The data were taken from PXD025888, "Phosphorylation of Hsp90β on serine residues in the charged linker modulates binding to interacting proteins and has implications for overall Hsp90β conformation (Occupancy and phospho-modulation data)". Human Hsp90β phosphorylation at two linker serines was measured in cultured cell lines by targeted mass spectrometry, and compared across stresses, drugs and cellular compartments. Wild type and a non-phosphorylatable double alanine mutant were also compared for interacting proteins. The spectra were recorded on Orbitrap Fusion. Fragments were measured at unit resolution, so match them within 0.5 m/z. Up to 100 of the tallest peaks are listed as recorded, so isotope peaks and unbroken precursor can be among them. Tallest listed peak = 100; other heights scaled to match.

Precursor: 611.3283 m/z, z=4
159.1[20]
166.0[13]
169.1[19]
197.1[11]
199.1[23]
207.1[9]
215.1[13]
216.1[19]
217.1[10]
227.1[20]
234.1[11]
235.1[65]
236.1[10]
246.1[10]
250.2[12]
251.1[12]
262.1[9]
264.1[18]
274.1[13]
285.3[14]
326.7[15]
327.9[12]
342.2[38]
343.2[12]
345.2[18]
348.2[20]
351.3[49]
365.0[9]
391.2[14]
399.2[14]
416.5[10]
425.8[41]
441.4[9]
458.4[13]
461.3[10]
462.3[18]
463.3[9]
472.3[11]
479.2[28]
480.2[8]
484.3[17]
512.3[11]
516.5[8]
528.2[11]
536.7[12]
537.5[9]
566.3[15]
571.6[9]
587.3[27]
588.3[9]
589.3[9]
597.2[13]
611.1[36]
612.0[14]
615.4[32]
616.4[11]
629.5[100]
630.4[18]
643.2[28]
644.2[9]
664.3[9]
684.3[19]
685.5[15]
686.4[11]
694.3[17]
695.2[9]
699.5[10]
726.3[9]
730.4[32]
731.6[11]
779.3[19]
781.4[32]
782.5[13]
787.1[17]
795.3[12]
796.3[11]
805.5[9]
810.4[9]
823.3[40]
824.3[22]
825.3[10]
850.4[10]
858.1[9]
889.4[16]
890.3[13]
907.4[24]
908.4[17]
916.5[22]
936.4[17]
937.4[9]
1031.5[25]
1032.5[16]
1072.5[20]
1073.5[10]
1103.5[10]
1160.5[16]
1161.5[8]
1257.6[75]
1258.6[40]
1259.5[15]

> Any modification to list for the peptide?
Yes. The peptide carries the following: a heavy SILAC label on K2, a heavy SILAC label on K16 and a heavy SILAC label on K20.

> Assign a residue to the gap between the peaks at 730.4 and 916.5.
Spacing 186.1 -> tryptophan (W), residue mass 186.1.

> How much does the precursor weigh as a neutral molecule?
Multiplying (m/z − 1.00728) by 4 gives a neutral mass of 2441.284 Da.

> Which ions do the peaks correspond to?
351.3: y3+ +PVK(+8.01), 479.2: y4+ +Q, 615.4: y5+ +K(+8.01), 730.4: y6+ +D, 916.5: y7+ +W, 1031.5: y8+ +D, 1160.5: y9+ +E, 1257.6: y10+ +P, 629.5: y10++, 858.1: y14++, 250.2: b2+ +IK(+8.01), 484.3: b4+ +PH, 472.3: b8++, 1072.5: b9+ +E, 536.7: b9++, 461.3: y4-H2O+, 462.3: y4-NH3+, 159.1: Imm-W, 480.2: y4+ M+1, 616.4: y5+ M+1, 731.6: y6+ M+1, 1032.5: y8+ M+1, 1073.5: b9+ M+1, 1161.5: y9+ M+1, 1258.6: y10+ M+1

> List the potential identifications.
IK(+8.01)PHLMSQELPEDWDK(+8.01)QPVK(+8.01)
Confidence in the match: very high

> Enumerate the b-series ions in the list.
b2, b4, b8 and b9.